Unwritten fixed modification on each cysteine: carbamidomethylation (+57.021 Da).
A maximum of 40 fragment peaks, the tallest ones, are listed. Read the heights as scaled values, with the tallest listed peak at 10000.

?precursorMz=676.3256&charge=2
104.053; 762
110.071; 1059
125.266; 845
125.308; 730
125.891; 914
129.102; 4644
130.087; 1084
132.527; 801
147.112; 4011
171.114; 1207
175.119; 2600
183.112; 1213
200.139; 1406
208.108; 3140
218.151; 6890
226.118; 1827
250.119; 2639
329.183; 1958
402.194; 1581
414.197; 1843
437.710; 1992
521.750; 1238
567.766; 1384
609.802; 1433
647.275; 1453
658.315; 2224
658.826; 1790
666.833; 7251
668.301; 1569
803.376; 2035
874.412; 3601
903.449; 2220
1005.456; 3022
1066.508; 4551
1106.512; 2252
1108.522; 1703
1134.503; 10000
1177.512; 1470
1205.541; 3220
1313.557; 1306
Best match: FRQEQNAMEAK
Estimated confidence: 99%
Not ruled out: nothing close
Chemical formula: C56H90N18O19S
Precursor mass error: +1.2 ppm
Cleavages seen: 5 of 10
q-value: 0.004
Species: Vibrio cholerae
Measured neutral mass: 1350.637 Da
Labelled peaks: 104.053 M immonium | 129.102 y1-H2O | 130.087 y1-NH3 | 147.112 y1 | 200.139 y2-H2O | 218.151 y2 | 329.183 y3-H2O | 402.194 b6^2+ | 437.710 b7^2+ | 803.376 b6 | 874.412 b7 | 1005.456 b8 | 1134.503 b9 | 1205.541 b10

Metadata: Taxon: Vibrio cholerae O1 biovar El Tor str. N16961. The sample: strain: N16961; material: membrane fraction; fraction: gel band 10. The peptides result from digestion with trypsin. Recorded on Orbitrap Fusion Lumos.